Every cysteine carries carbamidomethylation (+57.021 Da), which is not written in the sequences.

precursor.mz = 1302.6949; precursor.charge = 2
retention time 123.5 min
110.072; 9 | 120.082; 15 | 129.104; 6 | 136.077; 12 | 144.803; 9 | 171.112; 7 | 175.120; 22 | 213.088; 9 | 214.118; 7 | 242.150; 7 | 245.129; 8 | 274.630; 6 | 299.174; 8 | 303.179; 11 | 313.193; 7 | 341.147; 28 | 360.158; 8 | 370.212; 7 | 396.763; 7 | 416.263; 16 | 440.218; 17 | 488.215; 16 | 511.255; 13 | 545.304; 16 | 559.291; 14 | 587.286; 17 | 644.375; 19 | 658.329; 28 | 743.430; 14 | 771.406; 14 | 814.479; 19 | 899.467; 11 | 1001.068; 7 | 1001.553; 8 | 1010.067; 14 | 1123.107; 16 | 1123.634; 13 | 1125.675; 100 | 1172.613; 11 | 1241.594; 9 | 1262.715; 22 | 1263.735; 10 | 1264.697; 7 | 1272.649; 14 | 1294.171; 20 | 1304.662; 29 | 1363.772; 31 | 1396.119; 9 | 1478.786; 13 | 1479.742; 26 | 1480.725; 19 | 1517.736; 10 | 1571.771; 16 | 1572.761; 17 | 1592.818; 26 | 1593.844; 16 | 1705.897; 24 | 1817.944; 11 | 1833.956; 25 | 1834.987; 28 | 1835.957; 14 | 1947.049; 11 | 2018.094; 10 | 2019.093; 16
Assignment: FPDQVAIQLNDTHPTLAVVELQR (secure, 99%)
Modified residues: none; Mass error: +1.7 ppm; Explained intensity: 69%; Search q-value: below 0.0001; From protein: Alpha-1,4 glucan phosphorylase (GPH1, A0A1D8PQQ3); Observed mass: 2603.375 Da; Order not fixed by the main ion series: F1-P2, P14-L16
Assigned peaks: y1 175.120; y2 303.179; y3 416.263; y4 545.304; y5 644.375; y6 743.430; y7 814.479; y10 1125.675; y11 1262.715; y12 1363.772; y13 1478.786; y14 1592.818; y15 1705.897; y16 1833.956; y17 1947.049; y18 2018.094; y20 2+ 1123.107; b2 245.129; b3 360.158; b4 488.215; b5 587.286; b6 658.329; b7 771.406; b8 899.467; b11 1241.594; b13 1479.742; a5 559.291; precursor-NH3 2+ 1294.171; internal VA 171.112; internal PD 213.088; internal IQ 242.150; internal QVA 299.174; internal PDQ 341.147; internal PDQV 440.218; internal PDQVA 511.255; H immonium 110.072; F immonium 120.082; y18 isotope 2019.093

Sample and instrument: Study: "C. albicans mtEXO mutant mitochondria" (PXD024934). organism=Candida albicans. Sample conditions: material: isolated mitochondria; extract: FASP trypsin digest. Digested with trypsin. The measurements used LTQ Orbitrap Elite as the mass spectrometer and HCD for fragmentation.